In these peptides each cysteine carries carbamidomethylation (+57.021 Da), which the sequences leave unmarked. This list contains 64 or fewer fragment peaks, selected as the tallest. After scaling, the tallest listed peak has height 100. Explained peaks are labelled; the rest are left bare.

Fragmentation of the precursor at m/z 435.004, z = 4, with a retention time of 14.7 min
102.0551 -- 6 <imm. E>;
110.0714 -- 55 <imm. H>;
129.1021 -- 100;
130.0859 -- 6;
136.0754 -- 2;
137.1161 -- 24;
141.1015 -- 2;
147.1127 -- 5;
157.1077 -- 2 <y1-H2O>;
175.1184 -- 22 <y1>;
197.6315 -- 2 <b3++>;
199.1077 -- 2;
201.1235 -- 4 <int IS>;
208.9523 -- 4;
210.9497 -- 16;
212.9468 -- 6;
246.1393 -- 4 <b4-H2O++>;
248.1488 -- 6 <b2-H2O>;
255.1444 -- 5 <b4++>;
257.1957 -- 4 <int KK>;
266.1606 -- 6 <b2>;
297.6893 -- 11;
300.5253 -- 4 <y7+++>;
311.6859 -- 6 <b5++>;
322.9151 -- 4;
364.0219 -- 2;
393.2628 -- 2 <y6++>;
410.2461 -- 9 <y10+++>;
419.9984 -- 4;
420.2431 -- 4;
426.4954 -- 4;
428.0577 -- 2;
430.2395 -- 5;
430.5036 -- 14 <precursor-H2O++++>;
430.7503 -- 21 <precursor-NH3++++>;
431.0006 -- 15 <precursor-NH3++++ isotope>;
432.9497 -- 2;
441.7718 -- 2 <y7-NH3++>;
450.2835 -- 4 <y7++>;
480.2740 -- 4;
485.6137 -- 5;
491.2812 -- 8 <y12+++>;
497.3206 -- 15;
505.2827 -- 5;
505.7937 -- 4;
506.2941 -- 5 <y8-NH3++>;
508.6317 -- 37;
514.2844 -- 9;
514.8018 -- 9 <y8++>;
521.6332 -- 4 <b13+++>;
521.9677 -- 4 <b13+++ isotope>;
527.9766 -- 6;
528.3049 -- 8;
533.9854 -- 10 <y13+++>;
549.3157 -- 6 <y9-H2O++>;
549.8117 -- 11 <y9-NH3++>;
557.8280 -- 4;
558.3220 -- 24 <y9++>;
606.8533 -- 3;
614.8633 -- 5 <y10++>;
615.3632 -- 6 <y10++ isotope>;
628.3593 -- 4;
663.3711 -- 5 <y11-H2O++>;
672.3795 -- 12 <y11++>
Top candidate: HKKDISENKRAVRR 99%
Taxon: Homo sapiens; Order not fixed by the main ion series: K9-R13

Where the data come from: The biological material was derived from Homo sapiens. The proteins had been digested by trypsin. The peptide ions were fragmented by HCD.